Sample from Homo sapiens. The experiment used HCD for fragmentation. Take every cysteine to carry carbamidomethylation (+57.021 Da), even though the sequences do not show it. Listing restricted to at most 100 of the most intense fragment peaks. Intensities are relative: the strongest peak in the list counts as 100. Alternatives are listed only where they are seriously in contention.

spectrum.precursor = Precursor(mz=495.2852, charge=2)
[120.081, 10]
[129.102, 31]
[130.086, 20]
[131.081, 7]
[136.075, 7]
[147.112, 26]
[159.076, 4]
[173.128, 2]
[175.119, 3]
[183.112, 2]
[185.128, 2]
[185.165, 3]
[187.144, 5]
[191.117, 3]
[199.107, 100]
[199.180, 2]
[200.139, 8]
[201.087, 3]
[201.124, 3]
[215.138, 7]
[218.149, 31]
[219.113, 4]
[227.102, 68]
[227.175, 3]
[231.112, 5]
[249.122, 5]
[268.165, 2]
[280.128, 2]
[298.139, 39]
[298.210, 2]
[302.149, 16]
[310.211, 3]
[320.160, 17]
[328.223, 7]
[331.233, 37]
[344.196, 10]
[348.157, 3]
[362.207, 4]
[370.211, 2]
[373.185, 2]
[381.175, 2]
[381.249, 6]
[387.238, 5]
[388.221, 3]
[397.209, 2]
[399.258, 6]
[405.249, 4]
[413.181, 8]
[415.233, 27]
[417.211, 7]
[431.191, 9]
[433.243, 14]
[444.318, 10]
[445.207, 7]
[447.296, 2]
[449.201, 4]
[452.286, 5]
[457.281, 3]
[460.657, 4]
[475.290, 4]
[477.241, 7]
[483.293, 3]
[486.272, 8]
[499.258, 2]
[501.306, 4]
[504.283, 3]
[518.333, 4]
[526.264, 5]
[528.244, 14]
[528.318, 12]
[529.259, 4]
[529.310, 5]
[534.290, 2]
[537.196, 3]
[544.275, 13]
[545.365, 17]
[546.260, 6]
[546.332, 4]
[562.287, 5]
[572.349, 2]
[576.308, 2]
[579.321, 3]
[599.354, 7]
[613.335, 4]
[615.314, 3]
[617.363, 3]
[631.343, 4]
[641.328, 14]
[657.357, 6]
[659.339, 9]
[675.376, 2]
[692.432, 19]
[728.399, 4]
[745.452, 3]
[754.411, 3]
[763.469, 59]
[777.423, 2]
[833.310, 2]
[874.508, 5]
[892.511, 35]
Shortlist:
- PEAFTILAK (0.99)
Modified residues: none | Calculated monoisotopic mass: 988.5593 Da | Matched intensity: 74% | Protein match: BBSome complex member BBS1 (BBS1, Q8NFJ9) | Position in protein: 233-241 | Protein's organism: Homo sapiens | Observed mass: 988.556 Da | Order not shown by the fragments: none
Peak assignments:
199.107: a(2)
227.102: b(2)
763.469: y(7)
298.139: b(3)
331.233: y(3)
892.511: y(8)
218.149: y(2)
129.102: y(1)-H2O
147.112: y(1)
130.086: y(1)-NH3
692.432: y(6)
545.365: y(5)
320.160: int(AFT)
302.149: int(AFT-H2O)
433.243: int(AFTI)
528.244: b(5)-H2O
641.328: b(6)-H2O
344.196: int(FTI-H2O)
444.318: y(4)
120.081: F immonium
659.339: b(6)
200.139: y(2)-H2O
445.207: b(4)
215.138: int(TI)
328.223: int(TIL)
417.211: a(4)
399.258: int(TILA)
874.508: y(8)-H2O
249.122: int(FT)
231.112: int(FT-H2O)
187.144: int(TI-CO)
449.201: int(EAFT)
362.207: int(FTI)
631.343: a(6)
219.113: int(AF)
475.290: int(FTIL)
201.124: y(2)-NH3
201.087: int(EA)
745.452: y(7)-H2O
227.175: int(IL)
191.117: int(AF-CO)
348.157: int(EAF)
310.211: int(TIL-H2O)
754.411: b(7)-H2O
185.128: int(LA)
280.128: b(3)-H2O
199.180: int(IL-CO)
298.210: int(ILA)